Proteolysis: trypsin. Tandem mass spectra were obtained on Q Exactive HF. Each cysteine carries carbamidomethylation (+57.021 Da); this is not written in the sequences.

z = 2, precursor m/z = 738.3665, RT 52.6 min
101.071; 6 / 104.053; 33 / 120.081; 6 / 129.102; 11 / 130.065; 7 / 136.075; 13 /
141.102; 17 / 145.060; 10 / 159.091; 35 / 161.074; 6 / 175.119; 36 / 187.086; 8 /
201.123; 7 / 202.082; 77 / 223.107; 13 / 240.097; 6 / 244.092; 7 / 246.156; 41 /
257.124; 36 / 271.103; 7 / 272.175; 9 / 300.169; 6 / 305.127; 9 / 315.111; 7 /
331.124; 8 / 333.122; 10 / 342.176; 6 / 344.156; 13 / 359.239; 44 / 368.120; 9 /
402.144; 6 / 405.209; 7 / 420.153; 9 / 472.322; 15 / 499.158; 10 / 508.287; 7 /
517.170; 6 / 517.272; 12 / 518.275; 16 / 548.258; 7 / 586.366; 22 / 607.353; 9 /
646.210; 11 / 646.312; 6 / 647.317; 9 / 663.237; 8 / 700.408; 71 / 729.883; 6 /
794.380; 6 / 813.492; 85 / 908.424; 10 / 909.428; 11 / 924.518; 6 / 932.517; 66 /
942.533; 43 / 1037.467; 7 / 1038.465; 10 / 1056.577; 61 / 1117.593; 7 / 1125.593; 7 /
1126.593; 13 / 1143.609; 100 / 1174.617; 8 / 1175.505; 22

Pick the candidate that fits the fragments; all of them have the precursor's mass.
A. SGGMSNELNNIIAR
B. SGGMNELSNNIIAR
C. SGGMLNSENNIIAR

Choice A (SGGMSNELNNIIAR). Matched b and y ions by option: 15 for A, 10 for B and 10 for C.

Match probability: 99%
Labelled peaks: y10 = 1143.609; y7 = 813.492; b3 = 202.082; y6 = 700.408; y9 = 1056.577; y3 = 359.239; y8 = 942.533; y2 = 246.156; y1 = 175.119; imm(M) = 104.053; y5 = 586.366; y4 = 472.322; b7-NH3 = 646.210; b4 = 333.122; b2 = 145.060; a4 = 305.127; b5 = 420.153; SNE internal = 331.124; b7 = 663.237; NE internal = 244.092; y10-H2O = 1125.593; b4-H2O = 315.111; y8-H2O = 924.518; b6-NH3 = 517.170; b5-H2O = 402.144; LNN internal = 342.176